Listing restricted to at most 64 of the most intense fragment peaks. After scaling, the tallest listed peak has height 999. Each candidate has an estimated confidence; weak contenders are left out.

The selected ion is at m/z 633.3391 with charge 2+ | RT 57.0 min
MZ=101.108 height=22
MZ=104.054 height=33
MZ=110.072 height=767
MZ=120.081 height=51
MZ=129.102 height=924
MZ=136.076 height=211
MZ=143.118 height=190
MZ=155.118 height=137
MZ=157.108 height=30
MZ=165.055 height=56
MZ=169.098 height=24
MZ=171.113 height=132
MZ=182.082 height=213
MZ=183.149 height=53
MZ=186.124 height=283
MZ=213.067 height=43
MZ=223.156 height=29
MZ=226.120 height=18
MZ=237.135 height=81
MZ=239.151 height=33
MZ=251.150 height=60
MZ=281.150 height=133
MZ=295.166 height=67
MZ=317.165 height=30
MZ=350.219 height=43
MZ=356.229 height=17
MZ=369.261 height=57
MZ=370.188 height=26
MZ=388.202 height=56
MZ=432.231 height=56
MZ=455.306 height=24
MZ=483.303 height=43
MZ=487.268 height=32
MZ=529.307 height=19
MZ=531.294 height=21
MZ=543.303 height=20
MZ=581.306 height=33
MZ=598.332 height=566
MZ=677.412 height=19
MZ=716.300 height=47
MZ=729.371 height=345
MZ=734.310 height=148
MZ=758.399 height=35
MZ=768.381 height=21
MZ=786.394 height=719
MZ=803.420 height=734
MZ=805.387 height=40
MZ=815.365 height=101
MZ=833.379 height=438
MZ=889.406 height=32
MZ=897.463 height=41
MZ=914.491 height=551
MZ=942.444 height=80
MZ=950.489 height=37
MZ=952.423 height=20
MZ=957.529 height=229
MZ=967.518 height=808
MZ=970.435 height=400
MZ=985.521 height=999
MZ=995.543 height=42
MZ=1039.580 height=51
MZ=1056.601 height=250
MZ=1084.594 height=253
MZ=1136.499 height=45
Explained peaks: {"y1+": 182.082, "y2+": 281.150, "b4+": 483.303, "b5+": 598.332, "b6+": 729.371, "b7+": 786.394, "b8+": 914.491, "b9+": 985.521, "b10+": 1084.594, "b2-NH3+": 239.151, "b5-NH3+": 581.306, "b7-H2O+": 768.381, "b8-NH3+": 897.463, "b9-H2O+": 967.518, "a4+": 455.306, "a7+": 758.399, "a9+": 957.529, "a10+": 1056.601, "internal AV-CO": 143.118, "internal AV": 171.113, "internal GK": 186.124, "internal MGK": 317.165, "internal GKAV": 356.229, "internal MGKA": 388.202, "immonium K": 101.108, "immonium M": 104.054, "immonium Y": 136.076}
Leading candidate: RVNLDMGKAVY
Assignment confidence: firm
Formula: C55H92N16O16S | Theoretical neutral mass: 1264.6598 Da | Intensity explained: 56% | Bonds covered: 7 of 10 | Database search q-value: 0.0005 | Protein match: Probable phospholipid-transporting ATPase IIB (ATP9B, O43861) | Order taken from the database: R1-L4

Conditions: Taxonomy: Homo sapiens. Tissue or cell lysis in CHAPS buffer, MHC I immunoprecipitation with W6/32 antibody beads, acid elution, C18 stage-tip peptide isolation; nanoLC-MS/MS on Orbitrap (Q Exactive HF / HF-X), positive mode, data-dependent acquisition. Was there a digestion step? No, the peptides were measured without protease treatment.